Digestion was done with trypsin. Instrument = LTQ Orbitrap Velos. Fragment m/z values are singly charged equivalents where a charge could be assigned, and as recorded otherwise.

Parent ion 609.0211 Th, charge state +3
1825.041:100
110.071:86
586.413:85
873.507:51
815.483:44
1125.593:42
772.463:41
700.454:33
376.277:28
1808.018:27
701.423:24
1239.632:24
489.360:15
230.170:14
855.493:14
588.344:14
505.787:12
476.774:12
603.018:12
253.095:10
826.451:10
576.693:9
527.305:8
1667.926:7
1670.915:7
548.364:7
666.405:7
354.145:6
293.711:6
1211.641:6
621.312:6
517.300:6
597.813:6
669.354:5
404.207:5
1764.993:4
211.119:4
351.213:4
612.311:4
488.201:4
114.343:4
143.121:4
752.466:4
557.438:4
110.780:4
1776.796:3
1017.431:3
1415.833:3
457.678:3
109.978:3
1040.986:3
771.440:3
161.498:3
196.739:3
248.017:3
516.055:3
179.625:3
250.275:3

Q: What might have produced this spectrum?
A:
1. (tmt)-C(pam)LALATHDNPLK(tmt) (confidence 99%)

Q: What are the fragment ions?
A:
1825.04 → p
110.07 → immonium H
586.41 → y3
873.51 → b6
815.48 → y5
1125.59 → b8
772.46 → b5
700.45 → y4
376.28 → y1
701.42 → b4
1239.63 → b9
489.36 → y2
230.17 → cleaved tag
855.49 → b6-H2O
588.34 → b3
505.79 → b7++
476.77 → y6++
603.02 → p-H2O+++
253.10 → internal HD
293.71 → y3++
1211.64 → a9
517.30 → b2